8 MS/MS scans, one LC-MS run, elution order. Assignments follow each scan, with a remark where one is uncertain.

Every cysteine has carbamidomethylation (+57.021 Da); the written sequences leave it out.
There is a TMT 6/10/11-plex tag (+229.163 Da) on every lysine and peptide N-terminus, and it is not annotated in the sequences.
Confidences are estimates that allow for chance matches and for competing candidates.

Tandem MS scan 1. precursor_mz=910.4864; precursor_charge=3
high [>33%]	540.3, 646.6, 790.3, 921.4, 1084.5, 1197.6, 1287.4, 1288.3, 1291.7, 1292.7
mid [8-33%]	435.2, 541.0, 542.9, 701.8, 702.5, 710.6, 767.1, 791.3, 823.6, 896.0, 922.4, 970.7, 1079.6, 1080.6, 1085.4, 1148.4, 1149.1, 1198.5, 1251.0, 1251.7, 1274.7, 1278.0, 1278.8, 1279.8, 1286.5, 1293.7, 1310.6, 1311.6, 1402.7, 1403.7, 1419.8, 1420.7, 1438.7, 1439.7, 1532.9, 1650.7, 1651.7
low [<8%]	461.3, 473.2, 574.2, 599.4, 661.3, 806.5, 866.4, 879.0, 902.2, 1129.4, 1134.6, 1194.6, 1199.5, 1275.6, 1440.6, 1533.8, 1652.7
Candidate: unidentified

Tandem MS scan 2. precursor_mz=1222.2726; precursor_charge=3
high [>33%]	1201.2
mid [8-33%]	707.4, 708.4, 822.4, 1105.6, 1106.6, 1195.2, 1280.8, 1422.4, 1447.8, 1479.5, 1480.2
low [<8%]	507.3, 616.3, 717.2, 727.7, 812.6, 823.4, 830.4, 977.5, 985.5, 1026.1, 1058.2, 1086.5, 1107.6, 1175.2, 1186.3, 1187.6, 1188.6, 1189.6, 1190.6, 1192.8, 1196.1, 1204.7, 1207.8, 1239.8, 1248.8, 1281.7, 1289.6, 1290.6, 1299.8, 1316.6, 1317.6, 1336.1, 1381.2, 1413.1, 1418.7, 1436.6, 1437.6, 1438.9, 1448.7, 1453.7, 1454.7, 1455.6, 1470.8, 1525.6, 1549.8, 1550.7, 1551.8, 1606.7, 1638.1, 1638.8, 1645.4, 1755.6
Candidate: unknown

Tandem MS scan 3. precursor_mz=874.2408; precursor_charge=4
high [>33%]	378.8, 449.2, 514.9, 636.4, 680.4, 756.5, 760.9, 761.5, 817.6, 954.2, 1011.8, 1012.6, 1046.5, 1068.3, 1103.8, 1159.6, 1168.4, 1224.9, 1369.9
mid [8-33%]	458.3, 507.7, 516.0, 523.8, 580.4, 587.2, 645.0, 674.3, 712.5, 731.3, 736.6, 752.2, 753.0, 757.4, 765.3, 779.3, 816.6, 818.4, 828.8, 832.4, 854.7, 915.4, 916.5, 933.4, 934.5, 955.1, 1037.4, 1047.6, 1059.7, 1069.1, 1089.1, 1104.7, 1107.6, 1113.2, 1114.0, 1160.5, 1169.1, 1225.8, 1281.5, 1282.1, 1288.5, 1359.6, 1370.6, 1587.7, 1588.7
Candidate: unassigned

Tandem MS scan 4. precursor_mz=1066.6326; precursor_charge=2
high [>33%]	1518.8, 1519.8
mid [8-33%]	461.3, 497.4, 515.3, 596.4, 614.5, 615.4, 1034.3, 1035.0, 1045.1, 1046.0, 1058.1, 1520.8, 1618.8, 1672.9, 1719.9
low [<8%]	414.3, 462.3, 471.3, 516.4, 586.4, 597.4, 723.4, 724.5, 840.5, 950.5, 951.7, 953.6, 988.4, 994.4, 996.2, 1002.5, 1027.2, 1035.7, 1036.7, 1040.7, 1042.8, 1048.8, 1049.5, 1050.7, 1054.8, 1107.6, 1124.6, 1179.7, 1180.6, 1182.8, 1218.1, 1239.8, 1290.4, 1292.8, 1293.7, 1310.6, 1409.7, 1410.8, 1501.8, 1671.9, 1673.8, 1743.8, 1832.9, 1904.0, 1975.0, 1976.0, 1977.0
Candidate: no reliable match

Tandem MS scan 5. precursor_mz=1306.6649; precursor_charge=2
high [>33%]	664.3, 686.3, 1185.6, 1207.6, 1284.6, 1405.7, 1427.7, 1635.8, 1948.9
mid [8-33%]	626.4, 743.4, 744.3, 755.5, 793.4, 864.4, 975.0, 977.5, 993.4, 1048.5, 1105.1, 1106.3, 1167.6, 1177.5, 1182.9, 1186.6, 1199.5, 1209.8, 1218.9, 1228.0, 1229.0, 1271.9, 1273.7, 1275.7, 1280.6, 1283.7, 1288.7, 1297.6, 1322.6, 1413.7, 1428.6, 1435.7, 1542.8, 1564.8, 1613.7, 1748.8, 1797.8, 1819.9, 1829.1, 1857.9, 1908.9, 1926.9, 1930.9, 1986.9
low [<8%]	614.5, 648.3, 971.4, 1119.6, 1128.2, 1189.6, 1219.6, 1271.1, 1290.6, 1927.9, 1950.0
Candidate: TAFDEAIAELDTLSEESYK + a sodium ion in place of a proton (+21.982 Da) (site open) (confidence 90%)
Assignments:
y(3)	626.4
b(4)	664.3
y(4)	755.5
b(5)	793.4
b(6)	864.4
y(15)++	975.0
b(7)	977.5
y(6)	993.4
b(8)	1048.5
y(17)++	1106.3
b(9)	1177.5
y(8)-H2O	1189.6
y(8)	1207.6
b(10)	1290.6
precursor-H2O++	1297.6
y(9)	1322.6
b(11)	1405.7
y(10)	1435.7
y(11)	1564.8
y(12)	1635.8
y(13)	1748.8
y(14)	1819.9
b(15)	1857.9
y(15)-H2O	1930.9
y(15)	1948.9
y(15) iso1	1950.0
b(16)	1986.9

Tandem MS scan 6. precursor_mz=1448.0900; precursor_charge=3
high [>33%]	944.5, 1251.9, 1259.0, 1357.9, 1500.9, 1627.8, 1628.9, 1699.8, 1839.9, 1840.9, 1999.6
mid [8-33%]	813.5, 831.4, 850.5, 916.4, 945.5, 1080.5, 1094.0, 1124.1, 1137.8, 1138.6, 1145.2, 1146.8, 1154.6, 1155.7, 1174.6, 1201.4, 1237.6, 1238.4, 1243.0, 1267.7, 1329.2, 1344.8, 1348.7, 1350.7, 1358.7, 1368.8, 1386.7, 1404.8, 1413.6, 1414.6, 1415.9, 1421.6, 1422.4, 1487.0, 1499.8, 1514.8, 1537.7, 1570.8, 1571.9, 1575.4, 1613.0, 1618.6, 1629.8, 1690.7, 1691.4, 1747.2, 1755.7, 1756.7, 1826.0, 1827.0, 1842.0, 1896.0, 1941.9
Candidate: N(deam)GSITQIPILTMPNDDITHPIPDLTGYITEGQIYVDR isolated at M+1 (confidence 65%) or N(deam)GSITQIPILTMPN(deam)DDITHPIPDLTGYITEGQIYVDR (confidence 15%) or NGSITQ(deam)IPILTMPNDDITHPIPDLTGYITEGQIYVDR isolated at M+1 (confidence 5%)
Assignments under the best match:
b(6)-H2O	813.5
b(6)	831.4
y(7)	850.5
b(7)	944.5
b(7) iso1	945.5
y(9)	1080.5
y(19)++	1094.0
b(19)++	1146.8
b(9)	1154.6
y(21)++	1201.4
b(21)++	1251.9
y(22)++	1259.0
b(10)	1267.7
b(23)-H2O++	1348.7
b(11)-H2O	1350.7
b(23)++	1357.9
b(11)	1368.8
y(25)++	1421.6
b(12)	1499.8
y(13)	1514.8
y(27)++	1537.7
y(14)	1627.8
y(14) iso1	1628.9
y(30)++	1699.8
y(31)++	1755.7
b(15)	1826.0
b(15) iso1	1827.0
y(16)	1839.9
y(16) iso1	1840.9

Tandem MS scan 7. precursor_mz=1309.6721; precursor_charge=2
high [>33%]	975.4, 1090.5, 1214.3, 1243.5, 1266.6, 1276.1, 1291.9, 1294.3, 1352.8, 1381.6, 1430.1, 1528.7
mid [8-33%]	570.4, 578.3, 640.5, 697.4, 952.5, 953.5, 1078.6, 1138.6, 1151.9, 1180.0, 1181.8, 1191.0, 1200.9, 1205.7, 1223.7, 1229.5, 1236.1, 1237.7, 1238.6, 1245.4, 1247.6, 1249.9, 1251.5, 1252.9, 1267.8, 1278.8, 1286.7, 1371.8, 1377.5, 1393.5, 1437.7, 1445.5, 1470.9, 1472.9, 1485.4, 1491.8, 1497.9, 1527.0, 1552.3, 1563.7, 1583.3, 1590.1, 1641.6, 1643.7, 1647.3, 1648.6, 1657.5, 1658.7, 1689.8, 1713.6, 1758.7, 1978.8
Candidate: LLLAGYDDFN(deam)CNIWDAMK (confidence 98%)
Formula: C113[13C]8H182N24[15N]2O34S2
Order not shown by the fragments: L2-A4, C11-D15, A16-K18
Assignments:
y(3)	578.3
b(4)	640.5
b(5)	697.4
b(7)	975.4
b(8)	1090.5
y(17)++	1138.6
b(9)	1237.7
b(9) iso1	1238.6
y(8)	1266.6
b(10)	1352.8
y(9)	1381.6
y(10)	1528.7
y(11)	1643.7
y(12)	1758.7
y(14)	1978.8

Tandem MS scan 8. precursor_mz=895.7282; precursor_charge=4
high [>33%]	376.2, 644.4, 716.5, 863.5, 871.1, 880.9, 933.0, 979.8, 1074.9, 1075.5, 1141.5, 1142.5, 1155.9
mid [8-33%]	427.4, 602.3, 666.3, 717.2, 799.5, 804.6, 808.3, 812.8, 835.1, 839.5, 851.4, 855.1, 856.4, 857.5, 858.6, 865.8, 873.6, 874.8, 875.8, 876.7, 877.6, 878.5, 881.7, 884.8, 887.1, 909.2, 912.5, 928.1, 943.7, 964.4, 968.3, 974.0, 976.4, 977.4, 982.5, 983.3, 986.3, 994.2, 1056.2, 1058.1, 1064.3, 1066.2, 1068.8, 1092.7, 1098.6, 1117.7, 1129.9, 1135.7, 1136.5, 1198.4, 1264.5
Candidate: ELQAQLQEQQVQVEMDMSKPDLTAALR with a sodium ion in place of a proton (+21.982 Da) (unlocalised) (confidence 40%)
Assignments:
y(6)	644.4
y(11)++	716.5
b(5)	799.5
y(19)+++	804.6
y(13)++ or y(8)-NH3	839.5
y(8)	856.4
y(8) iso1	857.5
b(13)++	876.7
b(6)	912.5
y(22)+++	928.1
y(15)++	964.4
b(16)-H2O++	1066.2
b(16)++	1075.5
y(18)++	1142.5

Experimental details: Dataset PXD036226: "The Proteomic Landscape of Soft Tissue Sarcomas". The sample is from Homo sapiens. FFPE deparaffinisation, heat lysis, FASP trypsin digestion, TMT 11-plex labelling with pooled reference (131C), high-pH reversed-phase fractionation into 10 fractions, nanoLC on C18 50 cm, Orbitrap Fusion Lumos SPS-MS3. Conditions of this sample: material: formalin-fixed paraffin-embedded tumour tissue; clinical group: soft tissue sarcoma; mixed: 10 sarcoma patient samples plus pooled reference; fraction: high-pH fraction 05. The sample was digested using trypsin. Recorded with CID fragmentation (instrument: Orbitrap Fusion Lumos). Fragment masses are of low resolution, good to about 0.5 m/z.